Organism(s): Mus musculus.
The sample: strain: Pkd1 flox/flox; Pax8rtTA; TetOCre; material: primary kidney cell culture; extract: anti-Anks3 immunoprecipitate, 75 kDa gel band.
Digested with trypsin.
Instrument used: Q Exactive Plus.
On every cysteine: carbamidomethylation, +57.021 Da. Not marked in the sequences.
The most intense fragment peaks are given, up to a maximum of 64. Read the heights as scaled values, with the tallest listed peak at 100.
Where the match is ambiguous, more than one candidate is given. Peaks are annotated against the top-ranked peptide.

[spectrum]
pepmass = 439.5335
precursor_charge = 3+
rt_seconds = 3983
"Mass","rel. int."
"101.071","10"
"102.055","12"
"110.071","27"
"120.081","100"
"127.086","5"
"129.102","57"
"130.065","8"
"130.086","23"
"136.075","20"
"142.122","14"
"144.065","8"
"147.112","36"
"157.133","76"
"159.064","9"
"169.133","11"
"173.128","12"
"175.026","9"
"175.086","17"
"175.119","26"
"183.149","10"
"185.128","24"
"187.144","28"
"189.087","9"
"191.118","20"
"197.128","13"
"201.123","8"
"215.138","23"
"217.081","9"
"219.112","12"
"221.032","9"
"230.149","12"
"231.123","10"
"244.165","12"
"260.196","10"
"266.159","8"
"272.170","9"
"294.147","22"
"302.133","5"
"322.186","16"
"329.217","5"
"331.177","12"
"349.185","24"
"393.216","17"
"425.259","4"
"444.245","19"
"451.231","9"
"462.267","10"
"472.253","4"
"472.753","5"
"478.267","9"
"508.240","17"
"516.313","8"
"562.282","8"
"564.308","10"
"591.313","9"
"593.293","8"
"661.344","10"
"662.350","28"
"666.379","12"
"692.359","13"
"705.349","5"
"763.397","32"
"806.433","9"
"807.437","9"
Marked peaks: {"y(1) +K": 147.112, "y(2) +M[Oxidation]": 294.147, "y(3) +V": 393.216, "y(4) +D": 508.240, "b(2) +AL": 185.128, "y(1)-18": 129.102, "y(1)-17": 130.086, "y(2)-64": 230.149, "y(3)-64": 329.217, "y(4)-64": 444.245, "y(5)-64": 591.313, "a(2)": 157.133, "imm. F": 120.081}
Suggested sequence: ALDTM[Oxidation]NFDVM[Oxidation]K
Confidence: 0.99
Other contenders: none in contention
Modified residues: oxidation on M5 and oxidation on M10
Molecular formula: C55H89N13O20S2
Matched intensity: 40%
Bond coverage: 5 of 10
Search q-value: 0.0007
Taxon: Mus musculus